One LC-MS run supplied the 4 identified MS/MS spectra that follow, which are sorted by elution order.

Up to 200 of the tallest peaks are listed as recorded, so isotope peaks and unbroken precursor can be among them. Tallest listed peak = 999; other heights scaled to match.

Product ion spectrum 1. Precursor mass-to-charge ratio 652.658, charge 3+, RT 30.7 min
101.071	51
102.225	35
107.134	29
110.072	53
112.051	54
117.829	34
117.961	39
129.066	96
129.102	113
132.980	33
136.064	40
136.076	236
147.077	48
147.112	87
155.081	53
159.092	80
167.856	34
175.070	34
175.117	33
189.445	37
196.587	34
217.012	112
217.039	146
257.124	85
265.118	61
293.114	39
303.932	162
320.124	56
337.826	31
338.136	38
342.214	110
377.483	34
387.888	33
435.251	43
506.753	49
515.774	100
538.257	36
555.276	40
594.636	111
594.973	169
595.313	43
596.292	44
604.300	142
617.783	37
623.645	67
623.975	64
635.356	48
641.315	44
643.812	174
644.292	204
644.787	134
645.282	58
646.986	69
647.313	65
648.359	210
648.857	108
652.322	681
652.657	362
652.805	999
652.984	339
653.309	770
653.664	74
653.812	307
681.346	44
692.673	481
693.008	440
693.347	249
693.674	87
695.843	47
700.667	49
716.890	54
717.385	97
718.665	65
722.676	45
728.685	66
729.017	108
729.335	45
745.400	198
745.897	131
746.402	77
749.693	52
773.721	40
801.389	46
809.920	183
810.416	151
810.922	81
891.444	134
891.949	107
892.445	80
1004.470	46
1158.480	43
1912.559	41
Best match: SSYEGHPLSEERRPSPK (good, 90%)
Annotation: 147.11 y1; 435.25 y7²⁺; 648.36 y11²⁺; 716.89 y12²⁺; 745.40 y13²⁺; 809.92 y14²⁺; 891.44 y15²⁺; 594.64 y15³⁺; 623.65 y16³⁺; 175.07 b2; 338.14 b3; 129.10 y1-H2O; 320.12 b3-H2O; 147.08 a2; 646.99 precursor-NH3³⁺; 652.66 precursor³⁺; 110.07 immonium H; 136.08 immonium Y; 594.97 y15³⁺ isotope; 595.31 y15³⁺ 2nd isotope; 623.98 y16³⁺ isotope; 648.86 y11²⁺ isotope; 745.90 y13²⁺ isotope; 746.40 y13²⁺ 2nd isotope; 810.42 y14²⁺ isotope; 810.92 y14²⁺ 2nd isotope; 891.95 y15²⁺ isotope; 892.45 y15²⁺ 2nd isotope

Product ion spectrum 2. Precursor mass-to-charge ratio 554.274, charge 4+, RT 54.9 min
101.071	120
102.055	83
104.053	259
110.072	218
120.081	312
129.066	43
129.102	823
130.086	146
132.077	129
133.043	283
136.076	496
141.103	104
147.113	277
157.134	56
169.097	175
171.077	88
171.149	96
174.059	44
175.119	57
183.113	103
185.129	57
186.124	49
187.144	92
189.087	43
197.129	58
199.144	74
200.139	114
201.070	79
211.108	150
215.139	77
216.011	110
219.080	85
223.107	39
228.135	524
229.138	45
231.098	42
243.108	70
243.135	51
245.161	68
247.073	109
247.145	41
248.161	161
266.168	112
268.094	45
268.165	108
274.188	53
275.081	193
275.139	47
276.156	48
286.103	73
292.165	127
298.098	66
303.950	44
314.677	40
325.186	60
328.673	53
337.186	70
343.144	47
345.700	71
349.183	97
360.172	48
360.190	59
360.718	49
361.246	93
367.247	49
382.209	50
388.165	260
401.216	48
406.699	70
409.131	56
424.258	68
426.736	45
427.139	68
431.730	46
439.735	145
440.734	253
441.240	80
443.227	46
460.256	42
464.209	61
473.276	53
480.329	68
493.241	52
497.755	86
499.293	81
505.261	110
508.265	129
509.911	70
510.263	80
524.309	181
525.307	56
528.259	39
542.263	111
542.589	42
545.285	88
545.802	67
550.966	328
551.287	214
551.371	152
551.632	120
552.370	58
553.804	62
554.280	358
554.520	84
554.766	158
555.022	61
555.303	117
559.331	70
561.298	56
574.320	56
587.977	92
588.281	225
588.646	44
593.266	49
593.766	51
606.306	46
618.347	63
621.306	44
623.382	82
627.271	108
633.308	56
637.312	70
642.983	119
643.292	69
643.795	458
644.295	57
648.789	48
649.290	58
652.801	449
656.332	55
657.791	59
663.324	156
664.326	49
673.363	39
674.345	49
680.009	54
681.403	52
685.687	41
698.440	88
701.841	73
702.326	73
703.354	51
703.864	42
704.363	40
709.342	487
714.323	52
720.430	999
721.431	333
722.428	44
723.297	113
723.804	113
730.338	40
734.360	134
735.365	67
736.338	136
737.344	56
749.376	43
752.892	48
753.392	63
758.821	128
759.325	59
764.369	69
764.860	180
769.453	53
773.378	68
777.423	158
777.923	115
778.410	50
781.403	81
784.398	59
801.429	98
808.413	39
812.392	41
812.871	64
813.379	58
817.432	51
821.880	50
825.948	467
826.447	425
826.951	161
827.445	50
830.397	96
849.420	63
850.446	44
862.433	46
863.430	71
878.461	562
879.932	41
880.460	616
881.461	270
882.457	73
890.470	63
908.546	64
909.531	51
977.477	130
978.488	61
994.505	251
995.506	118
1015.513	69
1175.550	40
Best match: RPLLAFAC(+57.02)DDKDGKYDSSR (good, 90%)
Annotation: 175.12 y1; 349.18 y3; 464.21 y4; 627.27 y5; 812.39 y7; 406.70 y7²⁺; 528.26 y9²⁺; 643.29 y11²⁺; 723.30 y12²⁺; 758.82 y13²⁺; 367.25 b3; 480.33 b4; 551.37 b5; 698.44 b6; 701.84 b12²⁺; 681.40 b6-NH3; 120.08 immonium F; 133.04 immonium C(cam); 136.08 immonium Y; 552.37 b5 isotope; 723.80 y12²⁺ isotope; 759.33 y13²⁺ isotope
Likely co-fragmented peptide: INC(+57.02)PVYITK, charge 2, m/z 554.30; its peaks: 147.11 y1; 228.14 b2; 248.16 y2; 361.25 y3; 388.17 b3; 524.31 y4; 720.43 y6; 880.46 y7; 994.51 y8

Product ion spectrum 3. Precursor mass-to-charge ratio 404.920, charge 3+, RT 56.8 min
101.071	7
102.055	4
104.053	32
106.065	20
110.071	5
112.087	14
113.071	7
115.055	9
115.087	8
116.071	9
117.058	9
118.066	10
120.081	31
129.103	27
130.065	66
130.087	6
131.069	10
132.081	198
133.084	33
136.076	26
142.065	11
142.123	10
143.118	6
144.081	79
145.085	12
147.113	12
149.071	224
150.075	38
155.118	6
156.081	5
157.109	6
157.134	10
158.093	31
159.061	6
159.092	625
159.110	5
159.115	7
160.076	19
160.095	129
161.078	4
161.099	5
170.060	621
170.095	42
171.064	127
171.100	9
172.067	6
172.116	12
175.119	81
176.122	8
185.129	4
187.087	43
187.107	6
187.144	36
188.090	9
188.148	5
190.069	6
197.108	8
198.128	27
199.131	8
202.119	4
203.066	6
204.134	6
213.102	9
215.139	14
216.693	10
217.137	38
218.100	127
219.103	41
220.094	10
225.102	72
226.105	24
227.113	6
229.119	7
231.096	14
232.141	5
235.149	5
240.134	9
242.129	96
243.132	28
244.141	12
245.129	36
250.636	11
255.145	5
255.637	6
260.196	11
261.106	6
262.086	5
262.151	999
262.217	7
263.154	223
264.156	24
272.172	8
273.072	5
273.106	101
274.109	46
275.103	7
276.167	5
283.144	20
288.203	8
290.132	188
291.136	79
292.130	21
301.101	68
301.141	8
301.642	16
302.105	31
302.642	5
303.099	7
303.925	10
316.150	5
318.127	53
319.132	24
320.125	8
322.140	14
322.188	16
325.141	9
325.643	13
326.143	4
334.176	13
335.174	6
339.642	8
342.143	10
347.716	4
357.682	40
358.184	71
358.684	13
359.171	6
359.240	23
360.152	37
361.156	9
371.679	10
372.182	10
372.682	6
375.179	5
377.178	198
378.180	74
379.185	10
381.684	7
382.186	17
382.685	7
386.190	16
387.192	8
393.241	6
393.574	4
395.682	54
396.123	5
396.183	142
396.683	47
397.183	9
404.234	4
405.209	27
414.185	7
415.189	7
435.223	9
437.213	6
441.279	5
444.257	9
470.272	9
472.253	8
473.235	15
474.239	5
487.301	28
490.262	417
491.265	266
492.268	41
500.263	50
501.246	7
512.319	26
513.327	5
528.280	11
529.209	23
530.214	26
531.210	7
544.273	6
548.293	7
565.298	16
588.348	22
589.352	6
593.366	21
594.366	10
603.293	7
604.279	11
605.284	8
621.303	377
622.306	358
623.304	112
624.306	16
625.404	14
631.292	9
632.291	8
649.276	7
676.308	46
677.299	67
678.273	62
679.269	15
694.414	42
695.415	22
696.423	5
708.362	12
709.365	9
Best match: KQLAALTQAIR (good, 90%)
Annotation: 175.12 y1; 288.20 y2; 359.24 y3; 487.30 y4; 588.35 y5; 441.28 b4; 512.32 b5; 625.40 b6; 157.11 y1-H2O; 158.09 y1-NH3; 470.27 y4-NH3; 240.13 b2-NH3; 120.08 b2-H2O²⁺; 101.07 immonium Q; 112.09 immonium R-NH3; 176.12 y1 isotope; 513.33 b5 isotope; 589.35 y5 isotope

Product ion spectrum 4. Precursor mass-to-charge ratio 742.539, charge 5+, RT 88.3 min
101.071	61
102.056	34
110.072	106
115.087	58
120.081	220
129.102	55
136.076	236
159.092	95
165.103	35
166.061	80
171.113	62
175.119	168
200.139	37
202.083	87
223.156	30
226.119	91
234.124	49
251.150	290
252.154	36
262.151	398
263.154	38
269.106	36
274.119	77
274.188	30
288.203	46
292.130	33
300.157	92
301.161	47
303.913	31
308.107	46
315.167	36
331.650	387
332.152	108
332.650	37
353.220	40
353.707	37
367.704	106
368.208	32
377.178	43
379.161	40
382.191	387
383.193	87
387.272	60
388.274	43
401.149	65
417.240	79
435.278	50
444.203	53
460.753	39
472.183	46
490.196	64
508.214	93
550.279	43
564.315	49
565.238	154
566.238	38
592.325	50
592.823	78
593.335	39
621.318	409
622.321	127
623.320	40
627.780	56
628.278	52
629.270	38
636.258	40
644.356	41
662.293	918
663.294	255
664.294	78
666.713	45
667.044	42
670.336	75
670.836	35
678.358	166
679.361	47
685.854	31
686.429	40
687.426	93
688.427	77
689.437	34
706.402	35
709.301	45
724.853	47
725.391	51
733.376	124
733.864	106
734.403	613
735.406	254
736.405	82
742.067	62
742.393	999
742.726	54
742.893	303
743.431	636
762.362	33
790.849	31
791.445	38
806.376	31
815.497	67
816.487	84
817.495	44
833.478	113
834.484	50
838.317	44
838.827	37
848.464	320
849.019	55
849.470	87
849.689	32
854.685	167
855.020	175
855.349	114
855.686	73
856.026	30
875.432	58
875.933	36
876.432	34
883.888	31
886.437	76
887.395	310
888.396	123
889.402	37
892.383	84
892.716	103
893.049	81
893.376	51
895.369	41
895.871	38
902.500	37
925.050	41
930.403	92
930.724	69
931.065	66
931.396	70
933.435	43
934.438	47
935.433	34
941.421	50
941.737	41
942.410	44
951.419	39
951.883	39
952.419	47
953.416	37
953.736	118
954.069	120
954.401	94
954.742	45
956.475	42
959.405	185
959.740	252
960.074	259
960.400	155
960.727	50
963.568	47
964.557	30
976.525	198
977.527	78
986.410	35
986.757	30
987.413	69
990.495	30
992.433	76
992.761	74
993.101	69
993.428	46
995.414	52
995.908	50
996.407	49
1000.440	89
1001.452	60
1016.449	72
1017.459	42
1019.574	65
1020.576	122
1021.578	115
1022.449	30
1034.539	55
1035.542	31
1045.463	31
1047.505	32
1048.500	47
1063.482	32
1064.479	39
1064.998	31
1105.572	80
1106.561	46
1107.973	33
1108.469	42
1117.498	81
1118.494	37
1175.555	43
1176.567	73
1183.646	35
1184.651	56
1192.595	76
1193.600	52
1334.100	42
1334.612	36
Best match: IHMPAALVSNLC(+57.02)DDKYNWYYHTEPQPGMDSR (firm, 99%)
Annotation: 175.12 y1; 262.15 y2; 377.18 y3; 508.21 y4; 565.24 y5; 662.29 y6; 331.65 y6²⁺; 887.40 y8; 444.20 y8²⁺; 1016.45 y9; 1117.50 y10; 627.78 y11²⁺; 790.85 y13²⁺; 883.89 y14²⁺; 1022.45 y16²⁺; 854.69 y20³⁺; 892.38 y21³⁺; 930.40 y22³⁺; 959.41 y23³⁺; 992.43 y24³⁺; 251.15 b2; 382.19 b3; 550.28 b5; 621.32 b6; 734.40 b7; 367.70 b7²⁺; 833.48 b8; 417.24 b8²⁺; 460.75 b9²⁺; 1034.54 b10; 1065.00 b18²⁺; 941.42 b23³⁺; 274.12 y5-H2O²⁺; 902.50 b9-H2O; 223.16 a2; 202.08 int SN; 226.12 int PQ; 269.11 int HM; 315.17 int SNL; 353.22 int PAAL; 401.15 int PGMD; 101.07 immonium Q; 102.06 immonium E; 110.07 immonium H; 136.08 immonium Y; 159.09 immonium W; 252.15 b2 isotope; 263.15 y2 isotope; 332.15 y6²⁺ isotope; 332.65 y6²⁺ 2nd isotope; 368.21 b7²⁺ isotope; 383.19 b3 isotope; 566.24 y5 isotope; 622.32 b6 isotope; 623.32 b6 2nd isotope; 628.28 y11²⁺ isotope; 663.29 y6 isotope; 664.29 y6 2nd isotope; 735.41 b7 isotope; 736.41 b7 2nd isotope; 834.48 b8 isotope; 855.02 y20³⁺ isotope; 855.35 y20³⁺ 2nd isotope; 855.69 y20³⁺ 3rd isotope; 888.40 y8 isotope; 889.40 y8 2nd isotope; 892.72 y21³⁺ isotope; 893.05 y21³⁺ 2nd isotope; 893.38 y21³⁺ 3rd isotope; 959.74 y23³⁺ isotope; 960.07 y23³⁺ 2nd isotope; 960.40 y23³⁺ 3rd isotope; 992.76 y24³⁺ isotope; 993.10 y24³⁺ 2nd isotope; 993.43 y24³⁺ 3rd isotope; 1017.46 y9 isotope; 1035.54 b10 isotope; 1118.49 y10 isotope
Likely co-fragmented peptide: GSFSEQGINEFLR, charge 2, m/z 742.36; its peaks: 288.20 y2; 292.13 b3; 379.16 b4; 564.32 y4; 636.26 b6; 678.36 y5; 791.45 y6; 848.46 y7; 976.53 y8; 1105.57 y9; 1192.60 y10

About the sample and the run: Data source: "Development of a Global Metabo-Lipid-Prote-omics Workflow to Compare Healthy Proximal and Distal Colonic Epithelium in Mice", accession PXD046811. Sample organism: Mus musculus. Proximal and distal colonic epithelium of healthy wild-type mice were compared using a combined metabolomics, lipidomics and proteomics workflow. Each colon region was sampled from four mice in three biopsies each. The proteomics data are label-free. Conditions of this sample: genotype: wild type; health: healthy. The digestion used trypsin. Fragment spectra were generated by HCD and measured on Q Exactive HF-X.